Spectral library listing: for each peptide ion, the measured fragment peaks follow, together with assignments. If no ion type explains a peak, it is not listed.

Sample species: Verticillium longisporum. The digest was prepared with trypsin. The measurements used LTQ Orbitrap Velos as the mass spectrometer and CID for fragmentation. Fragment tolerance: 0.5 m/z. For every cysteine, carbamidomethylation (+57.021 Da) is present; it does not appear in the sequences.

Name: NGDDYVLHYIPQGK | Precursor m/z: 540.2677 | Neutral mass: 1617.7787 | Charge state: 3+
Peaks
384.09   16 b4-H2O,
401.98   12 b4,
421.87   29 y7^2,
429.43   87 y4,
478.30   72 y8^2,
527.95   94 y9^2,
530.43   44 b9-H2O^2,
595.85   12 b10^2,
609.38   100 y10^2,
644.30   12 b11^2,
666.95   63 y11^2
END
How sure: high

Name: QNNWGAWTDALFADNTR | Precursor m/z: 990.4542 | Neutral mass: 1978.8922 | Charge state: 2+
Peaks
390.27   17 y3,
505.37   24 y4,
526.32   10 b4-NH3,
576.40   52 y5,
577.37   9 y5 13C,
583.08   15 b5-NH3,
654.19   24 b6-NH3,
723.48   100 y6,
724.47   15 y6 13C,
812.44   8 y14^2,
836.46   26 y7,
837.50   6 y7 13C,
840.31   30 b7-NH3,
841.38   8 b7-NH3 13C,
857.31   8 b7,
869.48   9 y15^2,
907.42   38 y8,
908.49   11 y8 13C,
941.43   12 b8-NH3,
942.27   6 b8-NH3 13C,
981.53   58 precursor-H2O^2,
1022.50   34 y9,
1023.50   10 y9 13C,
1055.58   12 b9-H2O,
1073.28   6 b9,
1123.53   56 y10,
1124.69   21 y10 13C,
1127.46   15 b10-NH3,
1128.59   7 b10-NH3 13C,
1144.47   6 b10,
1239.49   10 b11-H2O,
1257.38   10 b11,
1309.64   52 y11,
1310.76   21 y11 13C,
1380.61   14 y12,
1381.69   7 y12 13C,
1387.51   18 b12-NH3,
1404.66   8 b12,
1437.62   35 y13,
1438.55   16 y13 13C,
1475.60   6 b13,
1573.72   9 b14-NH3,
1623.83   7 y14
END
How sure: high